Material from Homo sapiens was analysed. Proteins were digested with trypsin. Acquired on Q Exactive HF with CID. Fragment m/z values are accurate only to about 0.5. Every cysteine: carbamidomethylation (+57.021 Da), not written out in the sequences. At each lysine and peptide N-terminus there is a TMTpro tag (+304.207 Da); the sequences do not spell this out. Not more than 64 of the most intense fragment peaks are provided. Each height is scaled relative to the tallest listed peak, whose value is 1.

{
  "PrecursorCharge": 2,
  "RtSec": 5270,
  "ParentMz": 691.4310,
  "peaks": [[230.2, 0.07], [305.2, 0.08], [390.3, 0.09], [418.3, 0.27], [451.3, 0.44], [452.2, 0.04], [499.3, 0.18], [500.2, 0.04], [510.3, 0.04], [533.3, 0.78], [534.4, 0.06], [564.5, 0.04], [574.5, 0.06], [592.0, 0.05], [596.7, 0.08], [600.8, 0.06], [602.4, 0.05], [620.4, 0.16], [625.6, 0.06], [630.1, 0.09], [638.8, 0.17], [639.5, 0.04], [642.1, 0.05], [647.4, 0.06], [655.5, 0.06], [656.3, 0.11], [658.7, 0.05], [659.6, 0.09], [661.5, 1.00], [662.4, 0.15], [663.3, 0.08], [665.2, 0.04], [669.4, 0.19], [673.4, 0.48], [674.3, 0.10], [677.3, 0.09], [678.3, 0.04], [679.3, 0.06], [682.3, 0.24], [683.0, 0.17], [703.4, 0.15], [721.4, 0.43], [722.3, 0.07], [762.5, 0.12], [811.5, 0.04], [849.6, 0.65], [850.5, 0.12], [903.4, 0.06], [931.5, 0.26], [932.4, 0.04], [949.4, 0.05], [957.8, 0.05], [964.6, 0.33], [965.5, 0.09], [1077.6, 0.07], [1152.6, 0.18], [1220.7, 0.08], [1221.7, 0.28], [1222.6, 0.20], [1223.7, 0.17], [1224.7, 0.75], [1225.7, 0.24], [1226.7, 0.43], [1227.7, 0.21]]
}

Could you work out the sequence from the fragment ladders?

For the precursor at m/z 691.4310 in charge state 2+, the neutral mass is 1380.847 Da.

From a start of water plus a proton (19.018), the y ions read from the C-terminal end:
y1 451.3: +432.3 = K(+304.21)
y2 564.5: +113.2 = L/I
y3 661.5: +97.0 = P
y4 762.5: +101.0 = T
y5 849.6: +87.1 = S
y6 964.6: +115.0 = D
Subtract the last y ion from the whole peptide (MH+): 417.3 = L/I with the terminal +304.21

From the N-terminus, the b series, with one proton (1.007) as its origin:
b1 418.3: +417.3 = L/I with the terminal +304.21
b2 533.3: +115.0 = D
b3 620.4: +87.1 = S
b4 721.4: +101.0 = T
b6 931.5: +210.1 = tentatively L/I + P, order unknown
From the last b ion up to MH+ less water: 432.3 = K(+304.21)

It matches LDSTPLK, which is 1380.847 Da by calculation. The steps do not tell L from I, so the letters chosen there are not shown by the ladders.

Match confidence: high, 99%
Assigned peaks:
390.3  a1
418.3  b1
451.3  y1
452.2  y1 iso1
533.3  b2
534.4  b2 iso1
564.5  y2
602.4  b3-18
620.4  b3
661.5  y3
662.4  y3 iso1
682.3  parent-18(2+)
703.4  b4-18
721.4  b4
722.3  b4 iso1
762.5  y4
849.6  y5
850.5  y5 iso1
931.5  b6
932.4  b6 iso1
964.6  y6
965.5  y6 iso1